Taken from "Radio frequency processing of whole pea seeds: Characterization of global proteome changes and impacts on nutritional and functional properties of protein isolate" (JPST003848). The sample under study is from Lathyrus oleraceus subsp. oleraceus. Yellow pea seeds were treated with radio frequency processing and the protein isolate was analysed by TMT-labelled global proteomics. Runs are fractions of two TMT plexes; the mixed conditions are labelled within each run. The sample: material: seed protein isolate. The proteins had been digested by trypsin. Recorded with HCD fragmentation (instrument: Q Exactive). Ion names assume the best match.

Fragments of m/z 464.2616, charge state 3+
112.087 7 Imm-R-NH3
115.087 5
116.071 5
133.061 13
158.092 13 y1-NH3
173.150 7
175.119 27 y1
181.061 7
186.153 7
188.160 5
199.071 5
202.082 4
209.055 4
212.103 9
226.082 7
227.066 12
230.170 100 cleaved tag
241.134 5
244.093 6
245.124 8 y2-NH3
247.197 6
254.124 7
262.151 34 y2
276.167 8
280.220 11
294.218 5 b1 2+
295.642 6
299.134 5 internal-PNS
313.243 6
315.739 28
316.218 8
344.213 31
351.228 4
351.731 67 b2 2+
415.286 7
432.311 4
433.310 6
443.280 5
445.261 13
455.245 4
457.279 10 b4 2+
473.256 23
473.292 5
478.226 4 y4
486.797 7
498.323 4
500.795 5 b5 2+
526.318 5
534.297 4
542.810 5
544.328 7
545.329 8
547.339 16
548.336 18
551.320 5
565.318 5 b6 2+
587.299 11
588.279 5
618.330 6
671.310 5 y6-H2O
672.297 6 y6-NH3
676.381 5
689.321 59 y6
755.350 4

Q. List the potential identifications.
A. {"(tmt)-K(tmt)DPNSESR": "99%"}

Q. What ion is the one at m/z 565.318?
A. m/z 565.318 is due to b6 2+, that is, the first 6 residues (KDPNSE), charge 2+.